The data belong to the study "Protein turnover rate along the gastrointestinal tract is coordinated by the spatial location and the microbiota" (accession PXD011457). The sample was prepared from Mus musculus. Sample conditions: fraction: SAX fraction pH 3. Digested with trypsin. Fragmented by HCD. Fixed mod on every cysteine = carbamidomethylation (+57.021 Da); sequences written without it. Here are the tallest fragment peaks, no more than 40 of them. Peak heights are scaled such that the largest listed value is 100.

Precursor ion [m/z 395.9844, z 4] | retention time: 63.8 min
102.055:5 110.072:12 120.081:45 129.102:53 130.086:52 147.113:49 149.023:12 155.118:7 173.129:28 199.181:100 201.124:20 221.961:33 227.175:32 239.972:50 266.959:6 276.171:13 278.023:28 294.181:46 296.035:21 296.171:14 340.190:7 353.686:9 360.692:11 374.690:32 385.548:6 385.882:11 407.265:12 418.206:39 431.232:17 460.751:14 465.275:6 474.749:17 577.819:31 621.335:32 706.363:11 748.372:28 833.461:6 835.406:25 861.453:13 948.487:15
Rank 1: ILLSPERVHEIFK (very strong, 99%)
Formula: C74H121N19O19; Precursor error: -0.1 ppm; Bonds covered: 6 of 12; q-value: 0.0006; Order not shown by the fragments: P5-E10
Fragment annotation: 147.113 -> y1; 294.181 -> y2; 407.265 -> y3; 577.819 -> y9++; 385.548 -> y9+++; 621.335 -> y10++; 227.175 -> b2; 129.102 -> y1-H2O; 130.086 -> y1-NH3; 276.171 -> y2-H2O; 199.181 -> a2; 173.129 -> int(LS-CO); 201.124 -> int(LS); 748.372 -> int(PERVHE); 102.055 -> E immonium; 110.072 -> H immonium; 120.081 -> F immonium